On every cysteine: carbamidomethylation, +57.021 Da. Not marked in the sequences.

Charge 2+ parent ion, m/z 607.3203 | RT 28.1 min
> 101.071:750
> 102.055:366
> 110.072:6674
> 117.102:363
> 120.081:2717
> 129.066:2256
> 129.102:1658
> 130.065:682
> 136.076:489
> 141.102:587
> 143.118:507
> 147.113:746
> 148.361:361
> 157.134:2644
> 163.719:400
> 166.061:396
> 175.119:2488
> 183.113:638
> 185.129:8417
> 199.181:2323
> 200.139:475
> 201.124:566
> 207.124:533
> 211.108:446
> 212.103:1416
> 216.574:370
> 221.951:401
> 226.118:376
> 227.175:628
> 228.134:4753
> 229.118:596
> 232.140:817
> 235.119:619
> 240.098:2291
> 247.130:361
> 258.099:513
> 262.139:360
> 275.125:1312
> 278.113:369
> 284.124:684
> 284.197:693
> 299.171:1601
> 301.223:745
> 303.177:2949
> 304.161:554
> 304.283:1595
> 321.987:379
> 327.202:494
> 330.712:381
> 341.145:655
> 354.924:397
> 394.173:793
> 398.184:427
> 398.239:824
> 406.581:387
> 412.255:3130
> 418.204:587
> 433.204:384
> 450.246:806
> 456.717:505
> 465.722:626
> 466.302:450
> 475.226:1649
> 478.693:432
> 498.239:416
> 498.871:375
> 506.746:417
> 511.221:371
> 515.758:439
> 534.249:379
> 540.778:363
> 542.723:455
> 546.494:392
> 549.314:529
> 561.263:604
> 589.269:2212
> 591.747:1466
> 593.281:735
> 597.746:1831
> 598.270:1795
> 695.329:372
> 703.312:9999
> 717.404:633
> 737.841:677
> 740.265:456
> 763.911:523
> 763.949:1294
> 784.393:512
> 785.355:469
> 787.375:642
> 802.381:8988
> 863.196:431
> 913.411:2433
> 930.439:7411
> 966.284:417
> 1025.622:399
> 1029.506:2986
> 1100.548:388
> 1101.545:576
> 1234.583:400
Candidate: IAVQVNNGDAGR [99%]
Elemental formula: C49H84N18O18
Theoretical neutral mass: 1212.6211 Da
Backbone bonds with an ion: 11 of 11
Protein: Nuclear autoantigen Sp-100 (SP100, P23497)
Protein positions: 251-262
Protein's organism: Homo sapiens
Observed mass: 1212.626 Da
Matched peaks: {"101.071": "imm. Q", "129.066": "internal-AG", "157.134": "a2", "175.119": "y1", "185.129": "b2", "200.139": "internal-VQ-CO", "228.134": "internal-VQ", "232.140": "y2", "284.197": "b3", "299.171": "internal-AVQ", "303.177": "y3", "327.202": "internal-VQV", "398.239": "internal-AVQV", "412.255": "b4", "418.204": "y4", "456.717": "y9-H2O^2", "465.722": "y9^2", "475.226": "y5", "506.746": "y10-NH3^2", "589.269": "y6", "703.312": "y7", "785.355": "y8-NH3", "802.381": "y8", "913.411": "y9-NH3", "930.439": "y9", "1029.506": "y10", "1100.548": "y11"}

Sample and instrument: Sample origin: Homo sapiens. Recorded for this sample: strain: U2OS; material: cells; extract: SUMO-modified peptides enriched; method: Q Exactive HF, unfractionated; fraction: unfractionated. The data were collected using HCD fragmentation.